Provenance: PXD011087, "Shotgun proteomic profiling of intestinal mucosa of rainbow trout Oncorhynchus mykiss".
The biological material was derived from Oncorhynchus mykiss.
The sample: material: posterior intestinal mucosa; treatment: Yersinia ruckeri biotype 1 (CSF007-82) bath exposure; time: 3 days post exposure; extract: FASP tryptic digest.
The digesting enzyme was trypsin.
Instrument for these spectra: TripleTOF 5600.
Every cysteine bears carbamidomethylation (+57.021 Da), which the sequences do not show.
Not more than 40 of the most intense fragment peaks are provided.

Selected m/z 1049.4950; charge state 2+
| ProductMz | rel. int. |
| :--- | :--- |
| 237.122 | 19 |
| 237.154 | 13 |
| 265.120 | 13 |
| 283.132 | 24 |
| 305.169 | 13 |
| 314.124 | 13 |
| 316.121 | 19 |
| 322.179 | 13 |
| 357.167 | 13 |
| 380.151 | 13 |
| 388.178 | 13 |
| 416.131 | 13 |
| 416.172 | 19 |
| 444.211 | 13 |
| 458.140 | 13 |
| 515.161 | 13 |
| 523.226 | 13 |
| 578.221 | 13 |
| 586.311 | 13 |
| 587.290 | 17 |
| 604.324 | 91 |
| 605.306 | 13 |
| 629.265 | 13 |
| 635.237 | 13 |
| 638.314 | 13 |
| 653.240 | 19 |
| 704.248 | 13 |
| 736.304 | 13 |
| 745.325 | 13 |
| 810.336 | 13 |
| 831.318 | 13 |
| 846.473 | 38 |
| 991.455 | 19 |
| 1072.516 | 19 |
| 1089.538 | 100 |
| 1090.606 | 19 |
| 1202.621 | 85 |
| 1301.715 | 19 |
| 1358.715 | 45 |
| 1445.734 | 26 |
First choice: TYDTDGSGVIGADELPNAFR (prob. 90%)
Modified residues: none; Chemical formula: C90H136N24O34; Error: +4.9 ppm; Cleavages seen: 7 of 19; Observed mass: 2096.975 Da
Fragment assignments: [(237.122, "a2"), (265.120, "b2"), (380.151, "b3"), (604.324, "y5"), (635.237, "b6-H2O"), (653.240, "b6"), (1072.516, "y10-NH3"), (1089.538, "y10"), (1202.621, "y11"), (1358.715, "y13"), (1445.734, "y14")]